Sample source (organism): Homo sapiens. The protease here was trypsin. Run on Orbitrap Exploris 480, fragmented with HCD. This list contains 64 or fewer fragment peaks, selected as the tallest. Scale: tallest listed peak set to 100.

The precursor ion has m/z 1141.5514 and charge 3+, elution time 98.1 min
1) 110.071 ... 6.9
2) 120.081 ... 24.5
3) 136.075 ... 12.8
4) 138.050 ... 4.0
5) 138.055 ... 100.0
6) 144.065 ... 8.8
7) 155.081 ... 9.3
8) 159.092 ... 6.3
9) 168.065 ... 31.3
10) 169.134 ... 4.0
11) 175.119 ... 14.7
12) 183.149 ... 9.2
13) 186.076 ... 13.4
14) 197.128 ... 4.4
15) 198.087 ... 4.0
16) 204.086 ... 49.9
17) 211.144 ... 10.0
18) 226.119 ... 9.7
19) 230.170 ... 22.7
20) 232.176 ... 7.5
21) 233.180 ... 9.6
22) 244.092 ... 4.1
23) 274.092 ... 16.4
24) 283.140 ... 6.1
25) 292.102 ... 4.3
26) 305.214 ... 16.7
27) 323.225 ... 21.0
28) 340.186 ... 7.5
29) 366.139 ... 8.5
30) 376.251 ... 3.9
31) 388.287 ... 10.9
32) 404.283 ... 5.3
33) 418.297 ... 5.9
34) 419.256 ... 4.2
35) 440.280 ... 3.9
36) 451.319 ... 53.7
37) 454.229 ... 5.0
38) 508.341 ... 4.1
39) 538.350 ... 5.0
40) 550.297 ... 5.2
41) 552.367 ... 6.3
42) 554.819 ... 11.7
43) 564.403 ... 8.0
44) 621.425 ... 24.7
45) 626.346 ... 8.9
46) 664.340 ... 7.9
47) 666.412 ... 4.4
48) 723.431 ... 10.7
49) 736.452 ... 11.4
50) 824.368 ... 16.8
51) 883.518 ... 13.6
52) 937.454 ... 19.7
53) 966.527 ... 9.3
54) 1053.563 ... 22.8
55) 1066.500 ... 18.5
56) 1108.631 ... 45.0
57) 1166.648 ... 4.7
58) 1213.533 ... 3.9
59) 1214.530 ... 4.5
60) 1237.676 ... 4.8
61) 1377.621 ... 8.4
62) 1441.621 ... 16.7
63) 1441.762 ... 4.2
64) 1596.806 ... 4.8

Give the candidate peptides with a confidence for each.
(+304.21)-NMNC(+57.02)IEM(+15.99)GGNPLENSGFEPGAFDGLK(+304.21)
Est. probability: 99%

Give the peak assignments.
120.081 (Imm-F) | 226.119 (PGA internal) | 305.214 (intact tag) | 340.186 (PLE internal) | 419.256 (b_1+) | 451.319 (y_1+) | 454.229 (NPLE internal) | 550.297 (b_2+) | 554.819 (y_8++) | 564.403 (y_2+) | 621.425 (y_3+) | 664.340 (b_3+) | 736.452 (y_4+) | 824.368 (b_4+) | 883.518 (y_5+) | 937.454 (b_5+) | 1066.500 (b_6+) | 1108.631 (y_8+) | 1213.533 (b_7+) | 1214.530 (b_7+ iso1) | 1237.676 (y_9+) | 1377.621 (b_10-CH4SO+) | 1441.621 (b_10+) | 1441.762 (y_11+)

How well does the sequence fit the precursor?
Calc. m/z 1141.5485, error +2.5 ppm.

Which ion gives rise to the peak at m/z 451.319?
m/z 451.319 corresponds to y_1+, i.e. the last residue (K), charge 1+.

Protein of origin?
Biglycan (BGN, P21810), residues 184 to 209.